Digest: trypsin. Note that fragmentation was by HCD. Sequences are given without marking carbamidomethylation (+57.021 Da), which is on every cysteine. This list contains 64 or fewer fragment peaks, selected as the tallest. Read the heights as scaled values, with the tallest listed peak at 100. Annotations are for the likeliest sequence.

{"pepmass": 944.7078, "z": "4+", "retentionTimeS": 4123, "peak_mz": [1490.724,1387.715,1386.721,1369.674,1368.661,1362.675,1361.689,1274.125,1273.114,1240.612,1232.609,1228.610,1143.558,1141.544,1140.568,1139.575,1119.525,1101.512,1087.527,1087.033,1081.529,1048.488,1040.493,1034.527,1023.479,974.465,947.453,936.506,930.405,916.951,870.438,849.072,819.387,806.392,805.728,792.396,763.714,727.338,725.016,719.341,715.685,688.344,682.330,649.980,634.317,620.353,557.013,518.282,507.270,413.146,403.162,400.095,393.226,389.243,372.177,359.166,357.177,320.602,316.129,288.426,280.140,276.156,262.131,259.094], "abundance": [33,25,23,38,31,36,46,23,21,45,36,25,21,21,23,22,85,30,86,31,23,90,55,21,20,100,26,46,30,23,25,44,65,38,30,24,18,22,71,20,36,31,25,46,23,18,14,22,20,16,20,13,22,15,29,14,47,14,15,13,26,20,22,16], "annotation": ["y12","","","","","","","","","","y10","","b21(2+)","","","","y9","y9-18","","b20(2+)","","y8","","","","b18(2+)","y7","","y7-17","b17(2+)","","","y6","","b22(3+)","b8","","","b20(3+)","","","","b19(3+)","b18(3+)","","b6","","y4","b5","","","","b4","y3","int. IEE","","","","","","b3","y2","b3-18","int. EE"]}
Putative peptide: HAAINLGDDKPEYHGTIDPQIEELATQWDELEK
How sure: 99%
Other possibilities: nothing close
Chemical formula: C166H251N43O58; Mass error: +0.2 ppm; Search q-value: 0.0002; Precursor neutral mass: 3774.802 Da; Order not shown by the fragments: H1-A3, G7-D8, D9-I17, W28-D29, E32-K33